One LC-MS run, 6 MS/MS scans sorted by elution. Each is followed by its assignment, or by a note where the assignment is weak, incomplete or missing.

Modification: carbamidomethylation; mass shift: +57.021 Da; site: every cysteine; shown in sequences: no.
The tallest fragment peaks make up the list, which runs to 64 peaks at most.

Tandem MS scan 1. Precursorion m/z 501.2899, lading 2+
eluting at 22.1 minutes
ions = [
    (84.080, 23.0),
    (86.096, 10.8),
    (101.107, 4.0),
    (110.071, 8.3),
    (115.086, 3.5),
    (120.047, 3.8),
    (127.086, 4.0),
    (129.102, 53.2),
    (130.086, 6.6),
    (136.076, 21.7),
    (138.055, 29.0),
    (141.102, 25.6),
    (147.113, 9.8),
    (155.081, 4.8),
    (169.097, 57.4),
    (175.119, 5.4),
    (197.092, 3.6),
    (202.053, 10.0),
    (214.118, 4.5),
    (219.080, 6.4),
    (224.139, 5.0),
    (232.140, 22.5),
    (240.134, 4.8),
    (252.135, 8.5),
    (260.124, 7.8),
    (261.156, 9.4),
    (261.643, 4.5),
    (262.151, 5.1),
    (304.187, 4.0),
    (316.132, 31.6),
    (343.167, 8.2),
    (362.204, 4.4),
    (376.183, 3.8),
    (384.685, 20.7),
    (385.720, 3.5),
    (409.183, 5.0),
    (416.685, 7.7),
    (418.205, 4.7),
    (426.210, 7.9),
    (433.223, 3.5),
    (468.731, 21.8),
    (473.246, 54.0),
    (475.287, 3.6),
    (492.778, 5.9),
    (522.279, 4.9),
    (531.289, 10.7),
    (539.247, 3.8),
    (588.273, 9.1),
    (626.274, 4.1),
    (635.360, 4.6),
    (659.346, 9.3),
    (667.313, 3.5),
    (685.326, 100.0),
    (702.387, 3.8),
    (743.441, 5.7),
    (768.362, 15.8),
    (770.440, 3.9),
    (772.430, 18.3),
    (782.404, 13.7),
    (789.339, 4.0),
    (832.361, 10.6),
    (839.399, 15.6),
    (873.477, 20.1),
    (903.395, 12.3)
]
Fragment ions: 175.119 (y1), 232.140 (y2), 418.205 (y4), 531.289 (y5), 659.346 (y6), 772.430 (y7), 873.477 (y8), 770.440 (b7), 385.720 (b7^2), 101.107 (a1), 492.778 (precursor-NH3^2), 84.080 (Imm-K-NH3), 86.096 (Imm-L/I)
Match: KTLQLADGR
Probability correct: 90%
Neutral mass: 1000.565 Da

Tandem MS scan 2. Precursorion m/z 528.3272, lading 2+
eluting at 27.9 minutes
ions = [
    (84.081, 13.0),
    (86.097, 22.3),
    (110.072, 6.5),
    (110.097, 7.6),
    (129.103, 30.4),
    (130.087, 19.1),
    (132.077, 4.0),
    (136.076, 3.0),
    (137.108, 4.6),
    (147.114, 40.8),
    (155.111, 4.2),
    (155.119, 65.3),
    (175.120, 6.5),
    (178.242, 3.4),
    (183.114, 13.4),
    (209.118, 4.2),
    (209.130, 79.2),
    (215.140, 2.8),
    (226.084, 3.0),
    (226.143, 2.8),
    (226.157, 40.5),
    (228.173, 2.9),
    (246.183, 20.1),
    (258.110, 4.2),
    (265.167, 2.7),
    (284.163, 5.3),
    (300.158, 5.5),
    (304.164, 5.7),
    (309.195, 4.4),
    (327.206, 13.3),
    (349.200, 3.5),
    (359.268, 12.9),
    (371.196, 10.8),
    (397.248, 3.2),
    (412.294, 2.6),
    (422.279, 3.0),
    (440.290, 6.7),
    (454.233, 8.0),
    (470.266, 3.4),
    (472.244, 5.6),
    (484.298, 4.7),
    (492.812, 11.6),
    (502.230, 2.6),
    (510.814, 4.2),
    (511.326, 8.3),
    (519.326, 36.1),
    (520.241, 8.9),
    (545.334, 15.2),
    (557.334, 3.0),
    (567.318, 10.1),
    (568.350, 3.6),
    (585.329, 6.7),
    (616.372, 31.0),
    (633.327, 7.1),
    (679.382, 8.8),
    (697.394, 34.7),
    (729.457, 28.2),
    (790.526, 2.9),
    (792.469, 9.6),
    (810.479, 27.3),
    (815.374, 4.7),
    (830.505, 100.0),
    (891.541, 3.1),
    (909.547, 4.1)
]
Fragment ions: 147.114 (y1), 246.183 (y2), 359.268 (y3), 545.334 (y5), 616.372 (y6), 729.457 (y7), 830.505 (y8), 226.157 (b2), 327.206 (b3), 440.290 (b4), 511.326 (b5), 568.350 (b6), 697.394 (b7), 349.200 (b7^2), 810.479 (b8), 909.547 (b9), 129.103 (y1-H2O), 130.087 (y1-NH3), 228.173 (y2-H2O), 209.130 (b2-NH3), 309.195 (b3-H2O), 422.279 (b4-H2O), 679.382 (b7-H2O), 792.469 (b8-H2O), 891.541 (b9-H2O), 412.294 (a4), 519.326 (precursor-H2O^2), 215.140 (int(TL)), 258.110 (int(AGE)), 300.158 (int(GEL)), 371.196 (int(LAGE)), 84.081 (Imm-K-NH3), 86.097 (Imm-L/I)
Match: [Delta:H(2)C(2)]-AKTLAGELVK
Probability correct: 80%
Neutral mass: 1054.640 Da

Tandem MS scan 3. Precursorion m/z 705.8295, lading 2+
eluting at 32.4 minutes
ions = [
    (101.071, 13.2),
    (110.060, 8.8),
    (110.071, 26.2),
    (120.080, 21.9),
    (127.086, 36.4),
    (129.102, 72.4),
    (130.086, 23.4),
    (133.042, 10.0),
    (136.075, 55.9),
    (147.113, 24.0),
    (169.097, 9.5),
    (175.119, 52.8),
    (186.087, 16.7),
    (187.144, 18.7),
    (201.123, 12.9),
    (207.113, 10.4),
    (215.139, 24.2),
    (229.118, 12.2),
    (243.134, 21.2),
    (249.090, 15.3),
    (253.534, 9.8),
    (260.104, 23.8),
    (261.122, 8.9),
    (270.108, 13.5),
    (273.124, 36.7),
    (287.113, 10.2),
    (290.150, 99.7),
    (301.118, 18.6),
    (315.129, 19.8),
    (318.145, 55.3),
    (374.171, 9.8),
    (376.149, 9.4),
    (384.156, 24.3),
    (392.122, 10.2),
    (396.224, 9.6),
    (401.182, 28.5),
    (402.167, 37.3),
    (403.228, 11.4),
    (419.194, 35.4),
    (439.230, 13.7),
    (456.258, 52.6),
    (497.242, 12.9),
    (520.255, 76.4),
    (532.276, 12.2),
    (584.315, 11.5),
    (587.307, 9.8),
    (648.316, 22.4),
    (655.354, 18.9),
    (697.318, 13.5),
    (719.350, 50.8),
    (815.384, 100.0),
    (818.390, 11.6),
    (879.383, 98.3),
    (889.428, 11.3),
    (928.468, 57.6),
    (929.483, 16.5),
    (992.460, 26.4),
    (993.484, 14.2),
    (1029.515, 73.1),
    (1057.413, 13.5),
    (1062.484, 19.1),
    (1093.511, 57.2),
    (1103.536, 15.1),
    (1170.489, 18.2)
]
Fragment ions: 175.119 (y1), 520.255 (y4), 648.316 (y5), 719.350 (y6), 879.383 (y7), 992.460 (y8), 1093.511 (y9), 318.145 (b2), 419.194 (b3), 532.276 (b4), 456.258 (y4-CH4SO), 584.315 (y5-CH4SO), 655.354 (y6-CH4SO), 815.384 (y7-CH4SO), 928.468 (y8-CH4SO), 1029.515 (y9-CH4SO), 301.118 (b2-NH3), 401.182 (b3-H2O), 402.167 (b3-NH3), 127.086 (a1), 290.150 (a2), 697.318 (precursor-NH3^2), 187.144 (int(TI-CO)), 215.139 (int(TI)), 249.090 (int(M[Oxidation]T)), 101.071 (Imm-Q), 133.042 (Imm-C(cam)), 136.075 (Imm-Y)
Match: [Delta:H(2)C(2)]-QYTICAQPM[Oxidation]TR
Probability correct: 75%
Neutral mass: 1409.644 Da

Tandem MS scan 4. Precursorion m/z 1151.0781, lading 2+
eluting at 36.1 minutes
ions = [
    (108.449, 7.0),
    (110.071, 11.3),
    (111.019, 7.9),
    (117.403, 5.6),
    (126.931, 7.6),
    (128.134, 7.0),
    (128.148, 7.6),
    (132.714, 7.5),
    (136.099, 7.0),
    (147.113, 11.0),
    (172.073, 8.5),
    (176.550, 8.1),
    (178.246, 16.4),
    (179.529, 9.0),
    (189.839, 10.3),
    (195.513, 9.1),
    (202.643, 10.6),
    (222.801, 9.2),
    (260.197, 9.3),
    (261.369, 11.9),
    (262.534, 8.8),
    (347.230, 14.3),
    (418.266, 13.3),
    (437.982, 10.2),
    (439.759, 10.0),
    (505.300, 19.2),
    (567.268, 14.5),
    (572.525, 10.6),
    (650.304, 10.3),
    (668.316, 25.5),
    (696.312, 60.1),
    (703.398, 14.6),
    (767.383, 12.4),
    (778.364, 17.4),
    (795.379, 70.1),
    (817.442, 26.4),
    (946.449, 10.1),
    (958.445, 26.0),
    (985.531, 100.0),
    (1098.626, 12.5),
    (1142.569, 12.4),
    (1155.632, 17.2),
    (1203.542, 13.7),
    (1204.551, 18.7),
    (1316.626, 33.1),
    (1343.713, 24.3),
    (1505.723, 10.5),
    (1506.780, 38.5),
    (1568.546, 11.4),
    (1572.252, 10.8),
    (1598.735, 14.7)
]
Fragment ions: 147.113 (y1), 260.197 (y2), 347.230 (y3), 418.266 (y4), 505.300 (y5), 703.398 (y7), 817.442 (y9), 985.531 (y11), 1155.632 (y13), 1343.713 (y15), 1506.780 (y16), 696.312 (b6), 795.379 (b7), 958.445 (b8), 1203.542 (b11), 1316.626 (b12), 668.316 (a6), 767.383 (a7), 1142.569 (precursor-NH3^2), 110.071 (Imm-H), 1204.551 (b11 isotope)
Match: IDAGW[Oxidation]HVYSTGLPAGGPTSASIK
Probability correct: 60%
Next best: IDAGWH[Oxidation]VYSTGLPAGGPTSASIK (10%)
Neutral mass: 2300.142 Da

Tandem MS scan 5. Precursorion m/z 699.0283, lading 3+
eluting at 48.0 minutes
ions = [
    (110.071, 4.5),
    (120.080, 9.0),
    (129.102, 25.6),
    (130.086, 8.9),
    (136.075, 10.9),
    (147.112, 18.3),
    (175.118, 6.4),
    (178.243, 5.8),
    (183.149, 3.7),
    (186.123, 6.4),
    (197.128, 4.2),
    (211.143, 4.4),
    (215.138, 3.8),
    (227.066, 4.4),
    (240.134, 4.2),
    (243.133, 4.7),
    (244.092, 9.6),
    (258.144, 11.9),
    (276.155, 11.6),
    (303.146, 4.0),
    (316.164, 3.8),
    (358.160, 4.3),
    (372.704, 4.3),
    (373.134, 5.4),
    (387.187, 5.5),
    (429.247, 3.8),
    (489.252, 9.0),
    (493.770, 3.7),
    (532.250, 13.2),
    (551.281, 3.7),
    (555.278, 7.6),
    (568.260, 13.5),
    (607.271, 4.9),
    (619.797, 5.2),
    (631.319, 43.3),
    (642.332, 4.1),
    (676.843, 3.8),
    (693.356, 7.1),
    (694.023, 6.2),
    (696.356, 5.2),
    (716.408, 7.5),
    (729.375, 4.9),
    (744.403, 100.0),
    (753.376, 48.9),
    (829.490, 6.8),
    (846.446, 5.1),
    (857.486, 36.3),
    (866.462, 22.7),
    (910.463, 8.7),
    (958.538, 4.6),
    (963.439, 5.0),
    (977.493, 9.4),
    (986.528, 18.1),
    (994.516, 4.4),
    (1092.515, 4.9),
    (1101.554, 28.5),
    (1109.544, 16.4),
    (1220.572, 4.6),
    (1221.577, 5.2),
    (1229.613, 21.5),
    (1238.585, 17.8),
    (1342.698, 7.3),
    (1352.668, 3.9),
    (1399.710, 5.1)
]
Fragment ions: 147.112 (y1), 276.155 (y2), 568.260 (y4), 696.356 (y5), 753.376 (y6), 866.462 (y7), 994.516 (y8), 1109.544 (y9), 555.278 (y9^2), 1238.585 (y10), 619.797 (y10^2), 532.250 (b4), 631.319 (b5), 316.164 (b5^2), 744.403 (b6), 372.704 (b6^2), 857.486 (b7), 429.247 (b7^2), 986.528 (b8), 493.770 (b8^2), 1101.554 (b9), 551.281 (b9^2), 1229.613 (b10), 1342.698 (b11), 1399.710 (b12), 910.463 (b15^2), 129.102 (y1-H2O), 130.086 (y1-NH3), 258.144 (y2-H2O), 387.187 (y3-H2O), 977.493 (y8-NH3), 489.252 (y8-NH3^2), 1092.515 (y9-NH3), 1220.572 (y10-H2O), 716.408 (a6), 829.490 (a7), 958.538 (a8), 693.356 (precursor-NH3^3), 186.123 (int(GK)), 215.138 (int(IE-CO)), 243.133 (int(IE)), 244.092 (int(DQ)), 358.160 (int(IED)), 373.134 (int(EDQ)), 136.075 (Imm-Y), 1221.577 (y10-H2O isotope)
Match: [Delta:H(2)C(2)]-YRADVLIEDQLGKYEEK
Probability correct: 55%
Neutral mass: 2094.063 Da

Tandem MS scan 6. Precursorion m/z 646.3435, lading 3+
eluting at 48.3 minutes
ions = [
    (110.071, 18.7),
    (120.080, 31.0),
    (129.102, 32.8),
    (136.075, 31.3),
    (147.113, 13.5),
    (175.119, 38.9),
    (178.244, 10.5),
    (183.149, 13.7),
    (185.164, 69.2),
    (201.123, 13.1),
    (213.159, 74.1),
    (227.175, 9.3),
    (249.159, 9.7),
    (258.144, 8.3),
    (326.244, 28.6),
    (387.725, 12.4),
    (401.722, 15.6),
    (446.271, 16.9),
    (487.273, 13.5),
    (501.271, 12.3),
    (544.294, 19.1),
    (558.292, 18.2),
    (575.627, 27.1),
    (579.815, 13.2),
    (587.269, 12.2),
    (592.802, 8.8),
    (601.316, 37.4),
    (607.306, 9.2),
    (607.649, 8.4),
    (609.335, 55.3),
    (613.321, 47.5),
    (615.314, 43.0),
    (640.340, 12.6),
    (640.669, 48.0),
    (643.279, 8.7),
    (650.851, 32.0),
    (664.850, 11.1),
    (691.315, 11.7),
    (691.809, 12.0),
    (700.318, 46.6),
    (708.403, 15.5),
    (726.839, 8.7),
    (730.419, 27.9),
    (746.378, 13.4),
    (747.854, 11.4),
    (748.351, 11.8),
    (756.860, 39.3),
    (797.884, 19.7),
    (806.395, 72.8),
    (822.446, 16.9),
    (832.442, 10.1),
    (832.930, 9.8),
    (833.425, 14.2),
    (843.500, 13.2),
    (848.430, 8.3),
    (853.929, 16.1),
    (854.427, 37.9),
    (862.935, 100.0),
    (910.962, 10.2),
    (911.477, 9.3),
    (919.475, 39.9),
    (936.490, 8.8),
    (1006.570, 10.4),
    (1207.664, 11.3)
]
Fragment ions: 175.119 (y1), 446.271 (y4), 609.335 (y5), 708.403 (y6), 822.446 (y7), 936.490 (y8), 700.318 (y12^2), 756.860 (y13^2), 806.395 (y14^2), 862.935 (y15^2), 575.627 (y15^3), 919.475 (y16^2), 613.321 (y16^3), 213.159 (b2), 326.244 (b3), 643.279 (y11-NH3^2), 691.315 (y12-H2O^2), 691.809 (y12-NH3^2), 747.854 (y13-H2O^2), 748.351 (y13-NH3^2), 797.884 (y14-NH3^2), 853.929 (y15-H2O^2), 854.427 (y15-NH3^2), 910.962 (y16-NH3^2), 185.164 (a2), 640.340 (precursor-H2O^3), 640.669 (precursor-NH3^3), 201.123 (int(LS)), 227.175 (int(LL)), 136.075 (Imm-Y)
Match: VLLVLPEAQNNVYLSAR with a calcium ion in place of two protons (+37.947 Da) (unlocalised)
Probability correct: 90%
Neutral mass: 1936.009 Da

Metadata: The sample was obtained from Prevotella intermedia ATCC 25611 = DSM 20706. Conditions of this sample: strain: ATCC 25611; medium: brain-heart infusion and tryptic soy broth with hemin, vitamin K and cysteine; time: 24 h growth. Peptides were produced with trypsin as the protease. The measurements were made on Orbitrap Fusion Lumos.